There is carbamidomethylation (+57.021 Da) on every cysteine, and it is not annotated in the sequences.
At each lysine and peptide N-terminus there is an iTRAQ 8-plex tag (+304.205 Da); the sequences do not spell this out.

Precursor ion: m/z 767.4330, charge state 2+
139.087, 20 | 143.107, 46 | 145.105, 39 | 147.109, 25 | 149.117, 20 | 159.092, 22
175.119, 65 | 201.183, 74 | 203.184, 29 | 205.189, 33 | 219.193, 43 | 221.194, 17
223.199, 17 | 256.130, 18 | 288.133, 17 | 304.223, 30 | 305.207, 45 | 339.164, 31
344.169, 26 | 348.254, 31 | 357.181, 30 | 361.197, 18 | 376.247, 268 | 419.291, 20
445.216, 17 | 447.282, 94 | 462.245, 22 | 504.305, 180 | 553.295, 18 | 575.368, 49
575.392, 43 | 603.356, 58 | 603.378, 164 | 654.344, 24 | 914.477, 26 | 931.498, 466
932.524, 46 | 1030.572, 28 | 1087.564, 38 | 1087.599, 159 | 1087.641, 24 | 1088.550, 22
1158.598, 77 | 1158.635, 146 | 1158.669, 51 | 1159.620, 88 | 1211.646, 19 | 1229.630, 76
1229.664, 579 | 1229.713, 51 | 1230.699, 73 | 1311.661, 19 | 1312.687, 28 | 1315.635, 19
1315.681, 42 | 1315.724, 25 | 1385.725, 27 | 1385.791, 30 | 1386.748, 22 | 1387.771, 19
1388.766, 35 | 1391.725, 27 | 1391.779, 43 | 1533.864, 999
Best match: AAGVPSATITWR
Confidence: 0.99
Could also be: nothing close
Theoretical neutral mass: 1532.8618 Da
Error: -6.7 ppm
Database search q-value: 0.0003
Organism: Felis catus
Measured neutral mass: 1532.851 Da
Stretches of unproven order: P5-I9
Assignments:
139.087, 20 [unknown] | 143.107, 46 [unknown] | 145.105, 39 [unknown] | 147.109, 25 [unknown] | 149.117, 20 [unknown] | 159.092, 22 [imm W]
175.119, 65 [y1] | 201.183, 74 [unknown] | 203.184, 29 [unknown] | 205.189, 33 [unknown] | 219.193, 43 [unknown] | 221.194, 17 [unknown]
223.199, 17 [unknown] | 256.130, 18 [PSA internal] | 288.133, 17 [unknown] | 304.223, 30 [unknown] | 305.207, 45 [unknown] | 339.164, 31 [unknown]
344.169, 26 [y2-NH3] | 348.254, 31 [a1] | 357.181, 30 [unknown] | 361.197, 18 [y2] | 376.247, 268 [b1] | 419.291, 20 [a2]
445.216, 17 [y3-NH3] | 447.282, 94 [b2] | 462.245, 22 [y3] | 504.305, 180 [b3] | 553.295, 18 [unknown] | 575.368, 49 [unknown]
575.392, 43 [unknown] | 603.356, 58 [unknown] | 603.378, 164 [b4] | 654.344, 24 [unknown] | 914.477, 26 [y8-NH3] | 931.498, 466 [y8]
932.524, 46 [unknown] | 1030.572, 28 [y9] | 1087.564, 38 [unknown] | 1087.599, 159 [y10] | 1087.641, 24 [unknown] | 1088.550, 22 [unknown]
1158.598, 77 [unknown] | 1158.635, 146 [y11] | 1158.669, 51 [unknown] | 1159.620, 88 [unknown] | 1211.646, 19 [unknown] | 1229.630, 76 [unknown]
1229.664, 579 [unknown] | 1229.713, 51 [unknown] | 1230.699, 73 [unknown] | 1311.661, 19 [unknown] | 1312.687, 28 [unknown] | 1315.635, 19 [unknown]
1315.681, 42 [unknown] | 1315.724, 25 [unknown] | 1385.725, 27 [unknown] | 1385.791, 30 [unknown] | 1386.748, 22 [unknown] | 1387.771, 19 [unknown]
1388.766, 35 [unknown] | 1391.725, 27 [unknown] | 1391.779, 43 [unknown] | 1533.864, 999 [parent]

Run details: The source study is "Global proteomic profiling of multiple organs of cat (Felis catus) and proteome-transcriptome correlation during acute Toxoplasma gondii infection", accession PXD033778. Species of origin: Felis catus. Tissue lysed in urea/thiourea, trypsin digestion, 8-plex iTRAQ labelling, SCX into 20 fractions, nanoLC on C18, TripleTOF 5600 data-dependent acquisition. Sample details: time: 7 days post-infection. For digestion, trypsin was used. Instrument of acquisition: TripleTOF 5600.